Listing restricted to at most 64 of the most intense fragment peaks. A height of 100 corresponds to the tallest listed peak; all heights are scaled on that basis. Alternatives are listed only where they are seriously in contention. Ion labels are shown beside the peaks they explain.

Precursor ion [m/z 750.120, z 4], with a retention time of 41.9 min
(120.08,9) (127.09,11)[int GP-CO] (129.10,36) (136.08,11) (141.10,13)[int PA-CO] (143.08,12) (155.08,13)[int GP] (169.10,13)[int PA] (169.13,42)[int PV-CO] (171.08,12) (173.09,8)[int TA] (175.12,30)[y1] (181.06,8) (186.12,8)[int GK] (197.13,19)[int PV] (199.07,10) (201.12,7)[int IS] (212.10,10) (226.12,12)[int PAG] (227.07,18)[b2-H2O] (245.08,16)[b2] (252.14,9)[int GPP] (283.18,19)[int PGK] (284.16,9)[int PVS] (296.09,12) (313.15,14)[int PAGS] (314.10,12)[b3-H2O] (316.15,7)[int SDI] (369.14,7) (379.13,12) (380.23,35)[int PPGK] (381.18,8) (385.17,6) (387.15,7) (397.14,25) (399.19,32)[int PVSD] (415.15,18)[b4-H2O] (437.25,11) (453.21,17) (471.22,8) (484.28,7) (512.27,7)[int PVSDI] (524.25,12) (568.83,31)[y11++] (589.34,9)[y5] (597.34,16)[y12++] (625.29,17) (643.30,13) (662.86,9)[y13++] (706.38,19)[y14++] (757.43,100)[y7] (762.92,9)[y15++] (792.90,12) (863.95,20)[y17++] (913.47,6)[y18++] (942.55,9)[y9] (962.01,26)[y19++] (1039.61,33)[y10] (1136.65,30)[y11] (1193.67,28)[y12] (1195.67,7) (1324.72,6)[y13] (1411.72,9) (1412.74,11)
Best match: EDSTPAGSGTATPVSDISMGPPGKPASAQKR (90%)
Mods: none; Formula: C124H205N37O47S; Monoisotopic mass: 2996.4509 Da; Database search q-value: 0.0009; Peptide ends: one end was not made by the enzyme

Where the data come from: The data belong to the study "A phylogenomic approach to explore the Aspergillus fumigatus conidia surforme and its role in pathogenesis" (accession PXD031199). Sample details: material: conidial surface peptides (trypsin shaving); medium: potato dextrose agar. The sample was digested using trypsin. Instrument | Q Exactive HF.